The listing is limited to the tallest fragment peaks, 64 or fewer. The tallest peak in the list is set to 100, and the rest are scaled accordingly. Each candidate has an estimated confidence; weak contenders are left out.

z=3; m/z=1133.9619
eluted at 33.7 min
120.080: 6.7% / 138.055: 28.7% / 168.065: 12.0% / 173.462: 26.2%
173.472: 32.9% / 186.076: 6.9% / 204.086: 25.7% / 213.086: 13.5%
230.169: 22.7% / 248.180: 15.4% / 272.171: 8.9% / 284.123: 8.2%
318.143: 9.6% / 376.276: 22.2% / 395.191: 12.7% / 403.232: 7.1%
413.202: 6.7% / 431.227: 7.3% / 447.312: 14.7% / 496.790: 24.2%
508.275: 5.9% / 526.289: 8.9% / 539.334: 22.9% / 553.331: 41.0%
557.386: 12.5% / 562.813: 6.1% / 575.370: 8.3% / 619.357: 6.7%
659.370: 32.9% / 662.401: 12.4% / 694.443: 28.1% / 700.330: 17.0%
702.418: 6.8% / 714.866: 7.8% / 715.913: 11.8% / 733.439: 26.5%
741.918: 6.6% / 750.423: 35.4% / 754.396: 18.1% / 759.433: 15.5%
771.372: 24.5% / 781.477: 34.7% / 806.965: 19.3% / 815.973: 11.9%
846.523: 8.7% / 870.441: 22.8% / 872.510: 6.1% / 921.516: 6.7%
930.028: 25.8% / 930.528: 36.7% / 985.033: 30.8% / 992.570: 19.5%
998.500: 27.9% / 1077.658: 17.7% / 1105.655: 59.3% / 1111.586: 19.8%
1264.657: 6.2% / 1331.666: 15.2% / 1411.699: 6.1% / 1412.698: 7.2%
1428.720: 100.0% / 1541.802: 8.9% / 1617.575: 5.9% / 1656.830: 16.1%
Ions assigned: 213.086 is PD internal; 230.169 is tag ion; 272.171 is y2; 318.143 is PGY internal; 413.202 is PDLS internal; 431.227 is LPGY internal; 496.790 is b7²⁺; 526.289 is PDLSL internal; 553.331 is b8²⁺; 557.386 is b3; 659.370 is b10²⁺; 694.443 is b4; 700.330 is y6; 714.866 is y13²⁺; 715.913 is b11²⁺; 750.423 is b12-H2O²⁺; 759.433 is b12²⁺; 771.372 is y7; 781.477 is b5; 806.965 is b13-H2O²⁺; 815.973 is b13²⁺; 870.441 is y8; 872.510 is b14²⁺; 921.516 is b15-NH3²⁺; 930.028 is b15²⁺; 930.528 is b15²⁺ 13C; 992.570 is b7; 998.500 is y9; 1077.658 is a8; 1105.655 is b8; 1111.586 is y10; 1331.666 is y12; 1411.699 is y13-NH3; 1412.698 is y13-NH3 13C; 1428.720 is y13; 1541.802 is y14; 1656.830 is y15
Matches:
1. (tmt)-LTIHSPNIPDLSLIDLPGYIQVAGENQPR, 0.90
Monoisotopic mass: 3398.8401 Da
Mass error: +7.0 ppm
Intensity explained: 67%
Backbone bonds with an ion: 19 of 28
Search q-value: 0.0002
Source protein: Dynamin-like GTPase MGM1, mitochondrial (MGM1, G0SGC7)
Stretches of unproven order: L1-I3, P6-N7, P9-D10, G18-Y19, G24-Q27, P28-R29

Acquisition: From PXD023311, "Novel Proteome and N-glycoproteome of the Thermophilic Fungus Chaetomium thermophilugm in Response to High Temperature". The origin of the sample is Thermochaetoides thermophila. Sample conditions: strain: CGMCC 3.17990; material: mycelium; medium: CCM medium; time: 3 days growth; temperature: 30, 50 and 55 °C mixed in one TMT set; fraction: 15. Digest: trypsin. Setup: Q Exactive Plus, HCD.